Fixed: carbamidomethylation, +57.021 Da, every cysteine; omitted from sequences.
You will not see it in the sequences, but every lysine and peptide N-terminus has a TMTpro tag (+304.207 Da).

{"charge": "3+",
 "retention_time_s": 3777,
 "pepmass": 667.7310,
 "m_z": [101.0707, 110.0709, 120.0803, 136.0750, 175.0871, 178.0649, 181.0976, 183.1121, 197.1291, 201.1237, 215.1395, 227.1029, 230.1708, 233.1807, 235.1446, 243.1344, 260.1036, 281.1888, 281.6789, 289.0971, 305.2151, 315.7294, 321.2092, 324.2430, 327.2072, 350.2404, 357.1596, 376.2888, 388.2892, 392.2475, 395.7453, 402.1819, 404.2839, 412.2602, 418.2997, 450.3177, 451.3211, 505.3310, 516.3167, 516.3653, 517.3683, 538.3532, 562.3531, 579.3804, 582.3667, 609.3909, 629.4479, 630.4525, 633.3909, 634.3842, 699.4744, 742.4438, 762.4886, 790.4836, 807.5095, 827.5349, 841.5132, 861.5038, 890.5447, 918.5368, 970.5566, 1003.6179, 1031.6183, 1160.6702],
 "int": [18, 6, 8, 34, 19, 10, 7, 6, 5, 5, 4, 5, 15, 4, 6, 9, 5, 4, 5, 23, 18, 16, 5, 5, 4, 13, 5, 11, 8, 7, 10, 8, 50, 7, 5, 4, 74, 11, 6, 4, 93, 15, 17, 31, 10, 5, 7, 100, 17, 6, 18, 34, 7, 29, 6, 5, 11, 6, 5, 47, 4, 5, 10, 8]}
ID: VILCQLEVYQK
Confidence: firm, 99%
Modifications: only the fixed ones | Molecular formula: C79[13C]14H155N17[15N]4O24S | Monoisotopic mass: 2000.1626 Da | Mass error: +4.3 ppm | Share of listed intensity explained: 67% | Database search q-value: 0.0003 | From protein: BRCA1-A complex subunit RAP80 (UIMC1, Q96RL1) | Organism: Homo sapiens | Precursor neutral mass: 2000.171 Da | Order not fixed by the main ion series: none
Identified fragments:
mz,ion
101.0707,Imm-Q
136.0750,Imm-Y
215.1395,int(LE-28)
243.1344,int(LE)
281.6789,y2-17^2
289.0971,int(CQ)
305.2151,cleaved tag
376.2888,a1
402.1819,int(LCQ)
404.2839,b1
451.3211,y1
517.3683,b2
562.3531,y2-17
579.3804,y2
630.4525,b3
742.4438,y3
762.4886,a4
790.4836,b4
841.5132,y4
890.5447,a5
918.5368,b5
970.5566,y5
1031.6183,b6
1160.6702,b7

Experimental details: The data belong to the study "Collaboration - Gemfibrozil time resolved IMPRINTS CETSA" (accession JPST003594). The sample analysed here came from Homo sapiens. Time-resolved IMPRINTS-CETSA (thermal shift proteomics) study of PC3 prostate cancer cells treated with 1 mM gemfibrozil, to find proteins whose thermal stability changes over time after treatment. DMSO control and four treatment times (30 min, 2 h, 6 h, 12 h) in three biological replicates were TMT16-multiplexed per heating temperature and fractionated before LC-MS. Sample conditions: strain: PC3; fraction: 18. The peptides come from proteins digested with trypsin. The fragmentation method was HCD, and the measurements were made on Q Exactive.